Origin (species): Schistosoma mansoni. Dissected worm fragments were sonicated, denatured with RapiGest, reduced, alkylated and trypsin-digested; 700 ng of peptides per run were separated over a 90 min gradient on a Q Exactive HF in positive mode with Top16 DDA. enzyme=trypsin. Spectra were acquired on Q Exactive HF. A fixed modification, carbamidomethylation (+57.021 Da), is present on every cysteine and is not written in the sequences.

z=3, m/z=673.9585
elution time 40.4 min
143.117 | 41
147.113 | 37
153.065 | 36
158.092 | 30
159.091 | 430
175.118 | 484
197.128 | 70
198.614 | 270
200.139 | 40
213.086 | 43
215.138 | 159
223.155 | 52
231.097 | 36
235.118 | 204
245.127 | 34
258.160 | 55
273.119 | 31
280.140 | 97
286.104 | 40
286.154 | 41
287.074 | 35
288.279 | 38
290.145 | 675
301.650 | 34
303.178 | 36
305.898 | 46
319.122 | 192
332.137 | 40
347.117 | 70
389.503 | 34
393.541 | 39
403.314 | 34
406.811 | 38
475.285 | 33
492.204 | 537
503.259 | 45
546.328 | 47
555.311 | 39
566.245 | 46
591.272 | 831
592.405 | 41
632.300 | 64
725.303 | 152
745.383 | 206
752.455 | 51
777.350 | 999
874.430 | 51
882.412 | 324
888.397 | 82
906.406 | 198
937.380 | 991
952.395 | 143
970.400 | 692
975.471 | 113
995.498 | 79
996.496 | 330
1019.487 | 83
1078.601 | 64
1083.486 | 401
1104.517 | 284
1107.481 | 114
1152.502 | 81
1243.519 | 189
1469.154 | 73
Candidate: AAHPM(ox)SNSTGLCWVSDDR
Estimated confidence: 0.99
Share of listed intensity explained: 70%; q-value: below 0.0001; Protein's organism: Schistosoma mansoni; Observed mass: 2018.854 Da; Residues whose order the peaks leave open: A1-H3, P4-N7, S8-T9, S15-D16
Annotation:
158.092  y1-NH3
159.091  Imm-W
175.118  y1
235.118  HP internal
258.160  WV-CO internal
273.119  y2-NH3
280.140  b3
286.154  WV internal
290.145  y2
319.122  CW-CO internal
347.117  CW internal
492.204  y4
591.272  y5
725.303  b7
777.350  y6
906.406  b10-CH4SO
937.380  y7
952.395  b10-H2O
970.400  b10
1019.487  b11-CH4SO
1083.486  b11
1107.481  y9
1243.519  b12